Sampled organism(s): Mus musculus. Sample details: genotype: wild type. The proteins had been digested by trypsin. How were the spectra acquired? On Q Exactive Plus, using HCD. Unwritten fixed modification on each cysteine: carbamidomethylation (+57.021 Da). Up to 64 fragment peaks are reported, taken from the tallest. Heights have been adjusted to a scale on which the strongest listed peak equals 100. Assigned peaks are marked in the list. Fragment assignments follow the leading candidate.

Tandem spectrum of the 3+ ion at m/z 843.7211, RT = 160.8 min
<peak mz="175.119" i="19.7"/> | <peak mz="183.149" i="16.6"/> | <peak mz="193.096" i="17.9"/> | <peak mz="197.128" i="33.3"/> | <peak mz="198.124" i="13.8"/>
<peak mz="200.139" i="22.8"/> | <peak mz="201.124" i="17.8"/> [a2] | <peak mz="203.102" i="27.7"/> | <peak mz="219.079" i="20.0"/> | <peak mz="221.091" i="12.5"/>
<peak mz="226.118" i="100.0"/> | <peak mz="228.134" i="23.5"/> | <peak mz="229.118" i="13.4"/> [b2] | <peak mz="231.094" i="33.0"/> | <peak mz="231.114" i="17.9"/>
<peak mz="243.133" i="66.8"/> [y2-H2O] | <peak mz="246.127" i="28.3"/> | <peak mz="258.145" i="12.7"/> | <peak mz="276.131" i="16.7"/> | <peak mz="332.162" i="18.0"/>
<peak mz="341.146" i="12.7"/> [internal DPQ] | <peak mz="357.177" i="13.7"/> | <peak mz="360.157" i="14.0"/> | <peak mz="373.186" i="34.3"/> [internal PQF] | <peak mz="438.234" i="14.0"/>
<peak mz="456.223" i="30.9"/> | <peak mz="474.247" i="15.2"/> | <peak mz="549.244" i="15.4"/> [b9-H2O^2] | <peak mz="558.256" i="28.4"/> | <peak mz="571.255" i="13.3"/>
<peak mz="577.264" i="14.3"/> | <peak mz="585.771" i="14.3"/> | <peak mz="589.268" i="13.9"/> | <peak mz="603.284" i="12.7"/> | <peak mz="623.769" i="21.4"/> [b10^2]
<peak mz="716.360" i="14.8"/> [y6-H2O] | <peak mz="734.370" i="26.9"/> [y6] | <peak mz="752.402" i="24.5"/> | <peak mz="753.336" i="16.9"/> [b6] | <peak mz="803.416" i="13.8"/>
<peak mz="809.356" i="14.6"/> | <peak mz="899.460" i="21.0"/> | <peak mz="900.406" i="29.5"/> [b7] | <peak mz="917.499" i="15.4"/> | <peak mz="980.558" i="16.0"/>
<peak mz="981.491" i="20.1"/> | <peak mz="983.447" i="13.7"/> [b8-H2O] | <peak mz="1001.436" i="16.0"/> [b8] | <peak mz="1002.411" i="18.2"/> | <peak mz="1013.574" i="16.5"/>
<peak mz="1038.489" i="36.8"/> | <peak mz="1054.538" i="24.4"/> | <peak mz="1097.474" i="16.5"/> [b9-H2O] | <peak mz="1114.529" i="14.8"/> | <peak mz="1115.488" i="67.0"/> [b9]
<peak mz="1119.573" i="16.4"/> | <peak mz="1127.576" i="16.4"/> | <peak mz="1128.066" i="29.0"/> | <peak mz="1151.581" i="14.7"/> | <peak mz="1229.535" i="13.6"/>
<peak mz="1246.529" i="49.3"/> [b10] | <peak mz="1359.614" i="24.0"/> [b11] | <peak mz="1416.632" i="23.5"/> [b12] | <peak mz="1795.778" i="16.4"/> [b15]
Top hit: LDWSHNFTNMLGYTDPQFTEL
How sure: high, 90%
Formula: C115H161N27O36S
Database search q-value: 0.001
Precursor neutral mass: 2528.141 Da
Residues the ladder does not order: L1-D2, W3-N6, Y13-D15, P16-L21